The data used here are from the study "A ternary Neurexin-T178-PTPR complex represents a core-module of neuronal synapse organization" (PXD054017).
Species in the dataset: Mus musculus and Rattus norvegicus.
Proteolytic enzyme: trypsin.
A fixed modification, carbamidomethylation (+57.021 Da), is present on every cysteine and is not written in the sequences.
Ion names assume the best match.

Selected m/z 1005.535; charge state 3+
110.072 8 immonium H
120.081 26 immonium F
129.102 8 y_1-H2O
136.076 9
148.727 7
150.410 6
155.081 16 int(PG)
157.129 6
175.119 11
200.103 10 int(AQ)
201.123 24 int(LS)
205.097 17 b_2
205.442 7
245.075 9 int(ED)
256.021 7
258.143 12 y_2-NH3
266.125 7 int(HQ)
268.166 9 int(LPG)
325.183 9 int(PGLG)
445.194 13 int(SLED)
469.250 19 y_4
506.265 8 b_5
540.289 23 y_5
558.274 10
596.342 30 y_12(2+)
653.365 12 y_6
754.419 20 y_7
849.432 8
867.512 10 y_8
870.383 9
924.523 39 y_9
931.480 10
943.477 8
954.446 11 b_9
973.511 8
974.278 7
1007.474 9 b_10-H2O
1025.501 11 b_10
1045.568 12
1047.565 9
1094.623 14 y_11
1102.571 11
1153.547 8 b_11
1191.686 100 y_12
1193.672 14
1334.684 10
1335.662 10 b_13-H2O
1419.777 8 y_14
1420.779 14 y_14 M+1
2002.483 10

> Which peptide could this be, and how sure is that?
* FGLSTFSDVAQLSLEDLPGLGITLAGHQK (confidence 99%)